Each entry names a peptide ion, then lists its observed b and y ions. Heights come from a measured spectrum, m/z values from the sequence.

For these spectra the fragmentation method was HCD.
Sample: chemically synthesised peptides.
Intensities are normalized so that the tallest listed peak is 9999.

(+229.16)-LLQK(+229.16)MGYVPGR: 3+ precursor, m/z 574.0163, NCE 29
175.119 <5414> <y1>;
329.193 <3332> <y3>;
343.254 <3750> <b1>;
428.262 <833> <y4>;
456.338 <1666> <b2>;
471.331 <3750> <b4^2>;
536.851 <2084> <b5^2>;
565.362 <2917> <b6^2>;
568.826 <1250> <y8^2>;
584.397 <833> <b3>;
591.325 <833> <y5>;
632.855 <2500> <y9^2>;
646.894 <7499> <b7^2>;
648.346 <2084> <y6>;
689.397 <5000> <y10^2>;
696.428 <9999> <b8^2>;
773.465 <3332> <b10^2>;
779.387 <833> <y7>

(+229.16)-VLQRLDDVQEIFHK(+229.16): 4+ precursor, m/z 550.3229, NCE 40
257.171 <5097> <y2^2>;
329.239 <1100> <b1>;
330.705 <1000> <y3^2>;
363.745 <500> <b4^2>;
376.276 <7597> <y1>;
387.247 <200> <y4^2>;
420.287 <100> <b5^2>;
442.323 <1000> <b2>;
477.800 <1899> <b6^2>;
513.335 <6000> <y2>;
535.314 <9999> <b7^2>;
570.381 <400> <b3>;
584.848 <3300> <b8^2>;
648.877 <6498> <b9^2>;
660.403 <3401> <y3>;
713.399 <8700> <b10^2>;
769.941 <1200> <b11^2>;
773.487 <400> <y4>;
843.475 <200> <b12^2>;
902.530 <300> <y5>;
954.593 <100> <b6>;
1069.620 <600> <b7>;
1168.689 <300> <b8>;
1296.747 <200> <b9>;
1425.790 <500> <b10>

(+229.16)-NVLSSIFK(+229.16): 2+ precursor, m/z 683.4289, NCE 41
344.213 <9999> <b1>;
376.276 <4499> <y1>;
443.282 <7001> <b2>;
523.344 <5097> <y2>;
556.366 <4199> <b3>;
636.428 <1500> <y3>;
643.398 <2800> <b4>;
723.460 <1999> <y4>;
730.430 <3701> <b5>;
810.492 <3701> <y5>;
843.514 <1400> <b6>;
923.576 <2199> <y6>;
990.582 <700> <b7>;
1022.645 <800> <y7>